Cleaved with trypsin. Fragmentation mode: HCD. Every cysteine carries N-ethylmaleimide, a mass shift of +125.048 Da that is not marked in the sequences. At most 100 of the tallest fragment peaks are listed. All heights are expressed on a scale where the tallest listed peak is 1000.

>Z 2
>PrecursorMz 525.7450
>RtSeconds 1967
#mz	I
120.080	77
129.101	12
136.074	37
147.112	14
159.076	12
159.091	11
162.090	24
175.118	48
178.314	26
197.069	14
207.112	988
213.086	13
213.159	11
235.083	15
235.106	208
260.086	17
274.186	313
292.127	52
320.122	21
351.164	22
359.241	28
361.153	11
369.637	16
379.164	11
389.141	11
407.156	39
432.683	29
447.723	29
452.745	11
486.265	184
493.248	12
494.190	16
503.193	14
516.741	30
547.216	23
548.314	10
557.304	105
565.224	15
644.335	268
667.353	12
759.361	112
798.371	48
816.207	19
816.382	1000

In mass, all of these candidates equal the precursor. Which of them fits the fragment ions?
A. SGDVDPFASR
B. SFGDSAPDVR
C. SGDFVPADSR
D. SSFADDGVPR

B fits best. Matched b and y fragment ions: 2 for A, 12 for B, 4 for C and 1 for D.

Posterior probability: 99%
Peak annotations: immonium F at 120.080, internal-SA at 159.076, y1 at 175.118, a2 at 207.112, internal-PD at 213.086, b2 at 235.106, internal-GDS at 260.086, y2 at 274.186, b3 at 292.127, internal-FGD at 320.122, b4-H2O at 389.141, b4 at 407.156, y4 at 486.265, b5 at 494.190, precursor-H2O 2+ at 516.741, b6-H2O at 547.216, y5 at 557.304, b6 at 565.224, y6 at 644.335, y7 at 759.361, y8-H2O at 798.371, y8 at 816.382